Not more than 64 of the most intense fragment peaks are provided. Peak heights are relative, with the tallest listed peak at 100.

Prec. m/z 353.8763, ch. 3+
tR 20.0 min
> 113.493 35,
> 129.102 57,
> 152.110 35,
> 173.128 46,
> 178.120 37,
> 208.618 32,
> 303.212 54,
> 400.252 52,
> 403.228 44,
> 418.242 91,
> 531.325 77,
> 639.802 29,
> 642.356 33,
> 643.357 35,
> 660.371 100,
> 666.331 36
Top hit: KASIELDRK (secure)
Modified residues: none
Calculated mass: 1058.6084 Da
Bond coverage: 4 of 8
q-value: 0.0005
Source protein: Large ribosomal subunit protein bL20 (rplT, Q1LP77)
Position in protein: 85-93
Order not shown by the fragments: K1-I4, R8-K9
Identified fragments: y1-H2O = 129.102 | y2(2+) = 152.110 | y2 = 303.212 | b4 = 400.252 | y3 = 418.242 | y4 = 531.325 | y5-H2O = 642.356 | y5 = 660.371

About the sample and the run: Species sampled: Cupriavidus metallidurans CH34. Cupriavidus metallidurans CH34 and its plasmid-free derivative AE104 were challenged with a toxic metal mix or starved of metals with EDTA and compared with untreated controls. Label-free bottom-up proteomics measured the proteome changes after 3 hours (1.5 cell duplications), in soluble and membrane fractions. Recorded for this sample: medium: Tris-buffered mineral salt medium with sodium gluconate. Cleaved with trypsin. Fragmentation was carried out by HCD, with Orbitrap Exploris 480 as the instrument.